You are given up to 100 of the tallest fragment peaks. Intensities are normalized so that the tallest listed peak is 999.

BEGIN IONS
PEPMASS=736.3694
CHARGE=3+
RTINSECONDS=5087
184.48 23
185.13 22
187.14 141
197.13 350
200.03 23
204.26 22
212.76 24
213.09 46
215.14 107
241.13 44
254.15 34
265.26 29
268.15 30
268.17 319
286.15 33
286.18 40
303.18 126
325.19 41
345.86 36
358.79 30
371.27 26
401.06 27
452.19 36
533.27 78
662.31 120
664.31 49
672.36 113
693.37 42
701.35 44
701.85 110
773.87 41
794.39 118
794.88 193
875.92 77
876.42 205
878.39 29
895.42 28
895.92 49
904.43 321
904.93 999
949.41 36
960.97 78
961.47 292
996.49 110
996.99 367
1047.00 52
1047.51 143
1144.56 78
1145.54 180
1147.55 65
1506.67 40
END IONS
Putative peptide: LTAIGYGETRPVATN(+0.98)ETEAGR
How sure: confident
Modifications: deamidation on N15
Elemental formula: C93H151N27O35
Theoretical neutral mass: 2206.0866 Da
Precursor mass error: -0.1 ppm
Intensity explained: 70%
Backbone bonds with an ion: 13 of 20
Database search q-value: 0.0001
Species: Chlorobaculum tepidum
Precursor neutral mass: 2206.086 Da
Peak identities:
- int. AI, 185.13
- a2, 187.14
- b2-H2O, 197.13
- b2, 215.14
- b3-H2O, 268.17
- y3-NH3, 286.15
- b3, 286.18
- y3, 303.18
- y5, 533.27
- y6, 662.31
- y13++, 701.85
- y15++, 794.88
- y16++, 876.42
- y8, 878.39
- y17-H2O++, 895.92
- y17++, 904.93
- y9, 949.41
- y18++, 961.47
- y19++, 996.99
- y20++, 1047.51
- y11, 1145.54

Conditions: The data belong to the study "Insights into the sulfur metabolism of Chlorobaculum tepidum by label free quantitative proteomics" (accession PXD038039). The sample was taken from Chlorobaculum tepidum TLS. Conditions of this sample: material: whole cell lysate; time: 40 hours post incubation. The digestion used trypsin. Fragmentation: HCD.